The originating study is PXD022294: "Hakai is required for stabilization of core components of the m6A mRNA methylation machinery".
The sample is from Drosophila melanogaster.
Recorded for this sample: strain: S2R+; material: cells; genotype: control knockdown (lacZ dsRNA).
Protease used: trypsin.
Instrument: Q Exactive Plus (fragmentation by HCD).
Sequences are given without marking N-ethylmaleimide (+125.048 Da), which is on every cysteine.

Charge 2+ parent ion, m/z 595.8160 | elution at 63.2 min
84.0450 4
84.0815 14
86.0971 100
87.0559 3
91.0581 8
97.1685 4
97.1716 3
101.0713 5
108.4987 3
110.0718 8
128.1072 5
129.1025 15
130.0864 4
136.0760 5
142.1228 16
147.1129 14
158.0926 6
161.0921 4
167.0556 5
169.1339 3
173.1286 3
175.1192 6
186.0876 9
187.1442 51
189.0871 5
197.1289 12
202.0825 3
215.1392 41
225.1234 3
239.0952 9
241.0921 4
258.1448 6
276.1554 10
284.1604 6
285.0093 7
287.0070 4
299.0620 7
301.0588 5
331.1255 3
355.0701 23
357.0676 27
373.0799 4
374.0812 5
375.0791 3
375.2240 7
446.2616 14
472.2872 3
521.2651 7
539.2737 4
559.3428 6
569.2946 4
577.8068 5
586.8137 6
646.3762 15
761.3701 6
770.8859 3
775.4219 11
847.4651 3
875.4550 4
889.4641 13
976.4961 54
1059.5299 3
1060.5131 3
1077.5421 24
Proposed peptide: ITSNESLAVEK
ID confidence: confident, 99%
Runners-up: none close
Mods: none | Formula: C50H87N13O20 | Calculated monoisotopic mass: 1189.6190 Da | Error: -1.3 ppm | Matched intensity: 67%
Labelled peaks:
y1 147.1129
y2 276.1554
y3 375.2240
y4 446.2616
y5 559.3428
y6 646.3762
y7 775.4219
y8 889.4641
y9 976.4961
y10 1077.5421
y10++ 539.2737
b2 215.1392
y1-H2O 129.1025
y1-NH3 130.0864
y2-H2O 258.1448
y10-H2O 1059.5299
y10-NH3 1060.5131
b2-H2O 197.1289
b3-H2O 284.1604
a2 187.1442
parent-H2O++ 586.8137
internal TS-CO 161.0921
internal TS 189.0871
internal SN 202.0825
internal SNE 331.1255
immonium E-H2O 84.0450
immonium K-NH3 84.0815
immonium L/I 86.0971
immonium N 87.0559